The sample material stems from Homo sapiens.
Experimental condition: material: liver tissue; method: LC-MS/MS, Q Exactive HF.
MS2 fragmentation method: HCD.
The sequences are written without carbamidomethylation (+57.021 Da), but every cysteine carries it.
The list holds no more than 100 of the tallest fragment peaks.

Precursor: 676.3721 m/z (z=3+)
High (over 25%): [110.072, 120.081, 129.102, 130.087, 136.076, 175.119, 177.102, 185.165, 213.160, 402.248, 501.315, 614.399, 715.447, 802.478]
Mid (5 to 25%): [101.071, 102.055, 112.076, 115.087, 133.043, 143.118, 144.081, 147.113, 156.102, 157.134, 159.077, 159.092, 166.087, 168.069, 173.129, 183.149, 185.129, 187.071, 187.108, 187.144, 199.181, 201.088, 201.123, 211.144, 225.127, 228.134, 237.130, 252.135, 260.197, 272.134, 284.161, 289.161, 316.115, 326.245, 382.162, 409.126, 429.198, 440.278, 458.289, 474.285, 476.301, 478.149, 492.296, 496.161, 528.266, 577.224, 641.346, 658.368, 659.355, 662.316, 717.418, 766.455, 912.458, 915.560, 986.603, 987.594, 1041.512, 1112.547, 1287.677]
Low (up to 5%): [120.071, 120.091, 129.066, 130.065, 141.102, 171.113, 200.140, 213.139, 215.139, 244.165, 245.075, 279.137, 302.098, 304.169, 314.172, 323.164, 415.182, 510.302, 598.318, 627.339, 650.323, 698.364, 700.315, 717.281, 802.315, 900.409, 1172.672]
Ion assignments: 102.055 -> E immonium, 175.119 -> y1, 185.165 -> a2, 213.160 -> b2, 272.134 -> y2-NH3, 289.161 -> y2, 302.098 -> int DGE, 314.172 -> int IAE, 316.115 -> int AED, 326.245 -> b3, 402.248 -> y3, 415.182 -> int AEDV, 429.198 -> int IAED, 458.289 -> y8++, 501.315 -> y4, 614.399 -> y5, 641.346 -> b6, 715.447 -> y6, 802.478 -> y7, 912.458 -> b9, 915.560 -> y8, 986.603 -> y9, 1041.512 -> b10, 1112.547 -> b11, 1172.672 -> y11, 1287.677 -> y12
Peptide call: VIIAEDVDGEALSTLVLNR, 0.99
Molecular formula: C88H151N23O31; Precursor mass error: -0.1 ppm; Intensity explained: 40%; Neutral mass: 2026.094 Da; Order taken from the database: V1-I2, A4-D6